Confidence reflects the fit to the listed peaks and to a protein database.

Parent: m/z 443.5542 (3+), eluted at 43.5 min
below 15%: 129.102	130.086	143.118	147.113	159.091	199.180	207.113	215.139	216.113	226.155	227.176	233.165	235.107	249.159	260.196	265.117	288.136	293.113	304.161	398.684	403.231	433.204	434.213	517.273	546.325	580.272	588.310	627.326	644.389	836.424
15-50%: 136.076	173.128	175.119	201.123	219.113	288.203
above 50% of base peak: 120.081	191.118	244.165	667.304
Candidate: SIYEFTANDIR (0.99)
Mods: none; Elemental formula: C59H89N15O20; Theoretical neutral mass: 1327.6408 Da; Intensity explained: 38%; Backbone bonds with an ion: 7 of 10; Precursor neutral mass: 1327.641 Da
Peak annotations: 120.081 immonium F; 136.076 immonium Y; 173.128 a(2); 175.119 y(1); 201.123 b(2); 288.203 y(2); 403.231 y(3); 517.273 y(4); 588.310 y(5); 836.424 y(7)

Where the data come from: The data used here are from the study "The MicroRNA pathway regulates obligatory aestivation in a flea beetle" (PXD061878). Origin (species): Psylliodes chrysocephalus. Experimental condition: material: whole body, adult females (pool of 4). Protein cleavage by trypsin. Mass spectrometer Q Exactive, fragmentation HCD.